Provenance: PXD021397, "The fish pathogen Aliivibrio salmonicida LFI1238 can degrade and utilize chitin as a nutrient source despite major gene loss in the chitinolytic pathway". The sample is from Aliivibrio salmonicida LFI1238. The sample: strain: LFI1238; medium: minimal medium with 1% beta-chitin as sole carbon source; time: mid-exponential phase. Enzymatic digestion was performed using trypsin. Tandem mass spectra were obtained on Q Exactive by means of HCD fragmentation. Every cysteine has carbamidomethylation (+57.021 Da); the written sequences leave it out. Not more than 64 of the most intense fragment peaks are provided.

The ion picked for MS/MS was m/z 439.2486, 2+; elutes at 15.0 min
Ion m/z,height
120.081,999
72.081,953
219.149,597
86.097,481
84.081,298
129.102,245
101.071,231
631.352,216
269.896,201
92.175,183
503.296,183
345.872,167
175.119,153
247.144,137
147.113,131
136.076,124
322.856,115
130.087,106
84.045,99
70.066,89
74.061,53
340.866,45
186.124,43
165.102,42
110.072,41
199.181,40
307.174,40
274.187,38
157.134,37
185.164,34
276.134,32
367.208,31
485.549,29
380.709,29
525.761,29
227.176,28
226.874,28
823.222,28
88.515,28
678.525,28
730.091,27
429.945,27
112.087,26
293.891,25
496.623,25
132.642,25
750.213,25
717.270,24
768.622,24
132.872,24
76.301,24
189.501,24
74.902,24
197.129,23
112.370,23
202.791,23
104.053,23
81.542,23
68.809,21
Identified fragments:
y1 175.12
y2 274.19
y4 503.30
y5 631.35
b2 247.14
y5-H2O²⁺ 307.17
y6-H2O²⁺ 380.71
a2 219.15
internal-FQ 276.13
imm(V) 72.08
imm(T) 74.06
imm(Q-NH3) 84.05
imm(Q) 101.07
imm(R-NH3) 112.09
imm(F) 120.08
Interpretation: VFQTQVR [0.85] / none of these [0.15]
Molecular formula: C39H64N12O11
Theoretical neutral mass: 876.4818 Da
Precursor mass error: +1.0 ppm
Matched intensity: 55%
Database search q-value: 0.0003
From protein: Cell division protein FtsA (ftsA, B6ELH2)
Protein's organism: Aliivibrio salmonicida
Precursor neutral mass: 876.483 Da
Order taken from the database: V1-F2, T4-Q5